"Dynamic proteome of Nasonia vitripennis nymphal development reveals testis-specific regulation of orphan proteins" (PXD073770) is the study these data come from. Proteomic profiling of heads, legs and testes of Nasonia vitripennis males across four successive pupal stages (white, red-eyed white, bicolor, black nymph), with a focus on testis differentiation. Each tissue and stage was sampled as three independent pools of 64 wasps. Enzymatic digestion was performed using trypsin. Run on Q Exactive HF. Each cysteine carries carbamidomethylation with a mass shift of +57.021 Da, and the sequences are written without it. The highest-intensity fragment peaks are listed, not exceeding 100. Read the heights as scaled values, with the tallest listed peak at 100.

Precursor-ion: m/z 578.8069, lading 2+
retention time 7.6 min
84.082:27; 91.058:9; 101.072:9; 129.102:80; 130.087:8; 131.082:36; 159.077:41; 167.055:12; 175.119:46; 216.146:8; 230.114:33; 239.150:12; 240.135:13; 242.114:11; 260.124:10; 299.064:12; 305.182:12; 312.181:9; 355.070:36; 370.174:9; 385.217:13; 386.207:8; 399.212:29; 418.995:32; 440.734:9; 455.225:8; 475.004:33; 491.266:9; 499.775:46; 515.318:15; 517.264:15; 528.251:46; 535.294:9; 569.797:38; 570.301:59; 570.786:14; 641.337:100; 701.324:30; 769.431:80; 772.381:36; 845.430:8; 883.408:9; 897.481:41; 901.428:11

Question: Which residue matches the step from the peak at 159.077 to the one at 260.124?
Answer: It works out to 101.047, which fits threonine (T) (residue mass 101.048).

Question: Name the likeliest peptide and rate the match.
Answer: SATQKLESHR (very high)

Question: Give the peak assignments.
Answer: y1 = 175.119 | y2 = 312.181 | y3 = 399.212 | y4 = 528.251 | y5 = 641.337 | y6 = 769.431 | y6 2+ = 385.217 | y7 = 897.481 | y8 2+ = 499.775 | y9 2+ = 535.294 | b2 = 159.077 | b3 = 260.124 | b8 = 845.430 | y7-NH3 2+ = 440.734 | y8-NH3 2+ = 491.266 | b3-H2O = 242.114 | b4-H2O = 370.174 | a2 = 131.082 | precursor-H2O 2+ = 569.797 | precursor-NH3 2+ = 570.301 | int. TQ = 230.114 | imm. K-NH3 = 84.082 | imm. Q = 101.072
Probable co-eluting peptide: KQEPSAPDASK, 2+, precursor 579.29. Ions: y3 = 305.182 | y5 = 517.264 | y8 = 772.381 | y9 = 901.428